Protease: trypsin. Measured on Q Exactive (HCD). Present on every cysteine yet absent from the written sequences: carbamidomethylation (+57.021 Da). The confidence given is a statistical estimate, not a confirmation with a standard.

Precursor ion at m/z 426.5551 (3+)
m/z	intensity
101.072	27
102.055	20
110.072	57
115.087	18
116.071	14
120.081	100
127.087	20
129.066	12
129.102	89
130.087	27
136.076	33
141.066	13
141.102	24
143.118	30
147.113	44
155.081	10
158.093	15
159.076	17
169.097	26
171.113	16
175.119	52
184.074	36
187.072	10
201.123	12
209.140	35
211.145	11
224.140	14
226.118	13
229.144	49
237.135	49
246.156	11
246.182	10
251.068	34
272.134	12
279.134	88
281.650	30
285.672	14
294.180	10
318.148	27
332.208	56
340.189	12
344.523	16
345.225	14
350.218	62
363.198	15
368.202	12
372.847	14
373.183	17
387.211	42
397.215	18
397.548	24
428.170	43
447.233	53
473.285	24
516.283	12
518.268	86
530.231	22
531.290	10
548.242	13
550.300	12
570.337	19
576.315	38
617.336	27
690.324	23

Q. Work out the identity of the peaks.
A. 175.119 = y1, 447.233 = y4, 518.268 = y5, 617.336 = y6, 318.148 = b3, 548.242 = b5, 158.093 = y1-NH3, 272.134 = y2-NH3, 373.183 = y3-NH3, 141.066 = b2-CH4SO, 530.231 = b5-H2O, 102.055 = imm. E

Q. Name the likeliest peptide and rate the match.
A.
* M[+15.9949]GIETIVAGTNR | high, 99%

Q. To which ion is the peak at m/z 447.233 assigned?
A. The peak at m/z 447.233 is y4: the last 4 residues (GTNR), charge 1+.

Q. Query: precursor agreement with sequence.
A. Error -0.8 ppm vs. calculated m/z 426.5555.